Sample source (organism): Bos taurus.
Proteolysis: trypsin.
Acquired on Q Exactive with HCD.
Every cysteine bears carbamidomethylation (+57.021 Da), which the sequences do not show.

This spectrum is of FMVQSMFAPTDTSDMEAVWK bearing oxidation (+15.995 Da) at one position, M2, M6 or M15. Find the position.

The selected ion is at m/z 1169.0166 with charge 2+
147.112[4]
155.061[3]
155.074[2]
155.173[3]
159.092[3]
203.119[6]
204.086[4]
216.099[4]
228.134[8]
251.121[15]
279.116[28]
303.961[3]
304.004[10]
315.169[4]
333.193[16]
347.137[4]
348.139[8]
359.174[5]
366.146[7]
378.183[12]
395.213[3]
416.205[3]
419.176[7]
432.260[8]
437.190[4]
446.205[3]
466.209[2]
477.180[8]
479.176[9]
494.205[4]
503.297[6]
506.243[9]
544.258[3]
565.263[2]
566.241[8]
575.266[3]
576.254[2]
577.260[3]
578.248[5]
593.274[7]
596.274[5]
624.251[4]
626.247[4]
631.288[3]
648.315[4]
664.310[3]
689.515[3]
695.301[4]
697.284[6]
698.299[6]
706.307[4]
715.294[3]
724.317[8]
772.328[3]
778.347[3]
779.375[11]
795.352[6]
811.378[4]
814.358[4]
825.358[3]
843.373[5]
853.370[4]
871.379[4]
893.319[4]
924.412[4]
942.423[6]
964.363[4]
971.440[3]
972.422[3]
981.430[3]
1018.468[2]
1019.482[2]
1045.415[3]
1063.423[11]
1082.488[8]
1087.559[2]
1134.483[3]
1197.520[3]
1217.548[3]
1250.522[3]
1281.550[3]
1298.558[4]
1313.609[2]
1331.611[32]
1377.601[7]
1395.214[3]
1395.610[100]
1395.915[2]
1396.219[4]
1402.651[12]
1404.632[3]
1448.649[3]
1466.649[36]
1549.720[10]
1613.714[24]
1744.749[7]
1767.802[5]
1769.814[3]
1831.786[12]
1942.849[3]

The site is M15, and the peptide is written FMVQSMFAPTDTSDM(+15.99)EAVWK. Ion evidence (y12 at 1395.610, y13 at 1466.649 and y14 at 1613.714) fits M15, not M6. Take b2 at 279.116, y12 at 1395.610 and y13 at 1466.649: this evidence fits M15 and not M2.

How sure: 99%
What each peak is:
147.11 y1
159.09 imm. W
216.10 internal-QS
228.13 internal-VQ
251.12 a2
279.12 b2
333.19 y2
347.14 internal-QSM
348.14 internal-SMF-H2O
359.17 internal-MVQ
366.15 internal-SMF
378.18 b3
432.26 y3
446.21 internal-MVQS
494.21 internal-QSMF
503.30 y4
506.24 b4
575.27 b5-H2O
576.25 b5-NH3
593.27 b5
698.30 y12(2+)
706.31 b6-H2O
724.32 b6
779.38 y6
853.37 b7-H2O
871.38 b7
924.41 b8-H2O
942.42 b8
981.43 y8
1082.49 y9
1197.52 y10
1298.56 y11
1331.61 y12-CH4SO
1377.60 y12-H2O
1395.61 y12
1402.65 y13-CH4SO
1448.65 y13-H2O
1466.65 y13
1549.72 y14-CH4SO
1613.71 y14
1744.75 y15
1831.79 y16